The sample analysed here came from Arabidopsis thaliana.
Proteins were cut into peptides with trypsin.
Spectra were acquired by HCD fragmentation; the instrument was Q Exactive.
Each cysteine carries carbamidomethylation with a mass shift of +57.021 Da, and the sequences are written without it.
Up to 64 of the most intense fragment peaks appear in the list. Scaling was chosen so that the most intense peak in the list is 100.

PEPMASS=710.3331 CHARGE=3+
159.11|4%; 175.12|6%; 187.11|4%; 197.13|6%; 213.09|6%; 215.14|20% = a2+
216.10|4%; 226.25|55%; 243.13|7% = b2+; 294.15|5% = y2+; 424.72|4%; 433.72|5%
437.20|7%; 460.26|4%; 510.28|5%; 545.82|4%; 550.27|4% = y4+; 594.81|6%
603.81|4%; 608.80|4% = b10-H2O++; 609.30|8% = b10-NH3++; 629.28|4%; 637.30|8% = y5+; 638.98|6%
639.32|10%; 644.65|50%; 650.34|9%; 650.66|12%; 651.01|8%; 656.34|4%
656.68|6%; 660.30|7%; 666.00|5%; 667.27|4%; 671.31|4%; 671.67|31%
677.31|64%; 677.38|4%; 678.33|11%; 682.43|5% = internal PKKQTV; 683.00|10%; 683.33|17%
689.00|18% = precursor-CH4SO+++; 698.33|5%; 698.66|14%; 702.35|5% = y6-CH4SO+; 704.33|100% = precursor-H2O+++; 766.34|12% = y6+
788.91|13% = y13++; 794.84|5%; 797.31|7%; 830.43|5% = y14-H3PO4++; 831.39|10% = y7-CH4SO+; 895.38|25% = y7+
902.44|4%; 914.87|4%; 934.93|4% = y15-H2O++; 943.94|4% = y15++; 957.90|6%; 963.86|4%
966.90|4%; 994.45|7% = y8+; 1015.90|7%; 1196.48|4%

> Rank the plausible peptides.
EIET[Phospho]PKKQTVEESQQM[Oxidation]K
Match confidence: 0.98